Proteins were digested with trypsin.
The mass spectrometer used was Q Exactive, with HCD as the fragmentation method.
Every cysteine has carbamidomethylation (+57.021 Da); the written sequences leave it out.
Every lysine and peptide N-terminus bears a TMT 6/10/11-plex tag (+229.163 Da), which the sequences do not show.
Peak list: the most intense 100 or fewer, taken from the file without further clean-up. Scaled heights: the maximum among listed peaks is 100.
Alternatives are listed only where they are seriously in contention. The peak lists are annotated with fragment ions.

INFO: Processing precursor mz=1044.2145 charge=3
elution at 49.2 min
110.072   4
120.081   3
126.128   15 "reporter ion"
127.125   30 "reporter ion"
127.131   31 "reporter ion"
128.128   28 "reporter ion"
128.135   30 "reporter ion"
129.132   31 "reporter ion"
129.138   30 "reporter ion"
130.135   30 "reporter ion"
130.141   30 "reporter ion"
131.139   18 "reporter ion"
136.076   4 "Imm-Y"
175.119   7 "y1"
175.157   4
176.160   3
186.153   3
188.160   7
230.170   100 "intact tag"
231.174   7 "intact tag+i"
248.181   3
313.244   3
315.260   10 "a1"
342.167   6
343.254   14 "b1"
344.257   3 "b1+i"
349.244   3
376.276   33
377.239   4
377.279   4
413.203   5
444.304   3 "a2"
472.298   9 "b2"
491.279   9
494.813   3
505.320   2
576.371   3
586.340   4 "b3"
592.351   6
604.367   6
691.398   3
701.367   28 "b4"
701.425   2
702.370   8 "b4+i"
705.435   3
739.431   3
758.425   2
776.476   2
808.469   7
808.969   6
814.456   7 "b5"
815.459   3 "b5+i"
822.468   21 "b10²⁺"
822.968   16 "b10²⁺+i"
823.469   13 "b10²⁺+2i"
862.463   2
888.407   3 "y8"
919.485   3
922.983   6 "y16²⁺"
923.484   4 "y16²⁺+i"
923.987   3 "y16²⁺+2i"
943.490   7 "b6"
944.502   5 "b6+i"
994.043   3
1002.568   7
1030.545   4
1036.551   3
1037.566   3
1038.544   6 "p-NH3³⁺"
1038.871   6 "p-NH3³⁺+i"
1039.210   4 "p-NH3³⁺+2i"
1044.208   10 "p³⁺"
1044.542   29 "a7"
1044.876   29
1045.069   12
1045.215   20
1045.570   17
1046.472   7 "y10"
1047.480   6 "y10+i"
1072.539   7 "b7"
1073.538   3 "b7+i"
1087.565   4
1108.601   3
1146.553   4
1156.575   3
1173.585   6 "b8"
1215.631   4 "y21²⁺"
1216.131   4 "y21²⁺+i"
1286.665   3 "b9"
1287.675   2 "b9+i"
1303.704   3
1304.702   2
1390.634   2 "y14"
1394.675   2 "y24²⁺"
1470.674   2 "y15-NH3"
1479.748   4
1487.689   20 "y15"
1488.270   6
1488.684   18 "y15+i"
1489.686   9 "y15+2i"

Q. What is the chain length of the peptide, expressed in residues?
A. 25 residues.

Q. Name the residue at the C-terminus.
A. R (arginine).

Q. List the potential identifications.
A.
1) IENDIEETLKPSSAVGTSSSYTSTR (very high, 99%)
Likely also present: FNISNGGPAPEAITDK (2+), giving 376.276 y1, 491.279 b2, 592.351 y3, 604.367 b3, 691.398 b4, 705.435 y4, 776.476 y5, 862.463 b6, 919.485 b7, 1002.568 y7